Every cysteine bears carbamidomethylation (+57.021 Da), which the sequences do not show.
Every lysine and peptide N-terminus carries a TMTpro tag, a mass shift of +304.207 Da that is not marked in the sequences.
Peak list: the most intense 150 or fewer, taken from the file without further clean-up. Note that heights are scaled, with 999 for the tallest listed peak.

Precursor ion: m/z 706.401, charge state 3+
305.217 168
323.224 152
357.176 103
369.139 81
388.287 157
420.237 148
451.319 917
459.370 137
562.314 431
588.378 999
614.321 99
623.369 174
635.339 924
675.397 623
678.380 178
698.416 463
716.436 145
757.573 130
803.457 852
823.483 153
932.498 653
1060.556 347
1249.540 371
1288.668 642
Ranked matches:
1. QELQEQLDLQHK 99%
Share of listed intensity explained: 63%
Backbone bonds with an ion: 9 of 11
Protein: Mitotic spindle assembly checkpoint protein MAD1 (MAD1L1, Q9Y6D9)
Residues: 188-199
Organism: Homo sapiens
Residues whose order the peaks leave open: Q1-E2, L7-D8
Fragment assignments:
- 451.319: y1+
- 588.378: y2+
- 716.436: y3+
- 562.314: b2+
- 675.397: b3+
- 803.457: b4+
- 932.498: b5+
- 1060.556: b6+
- 1288.668: b8+
- 357.176: internal QLD

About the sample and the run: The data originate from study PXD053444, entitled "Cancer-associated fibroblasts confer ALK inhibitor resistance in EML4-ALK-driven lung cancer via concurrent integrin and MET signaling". The sample comes from Homo sapiens. Recorded for this sample: run type: fraction series; extract: whole proteome (no phospho-enrichment); tmt channels: vehicle (DMSO) or ALK inhibitor (AL1), monoculture or coculture with fibroblasts, 4 replicates each; fraction: 11. The digesting enzyme was trypsin. Tandem mass spectra were obtained on Q Exactive.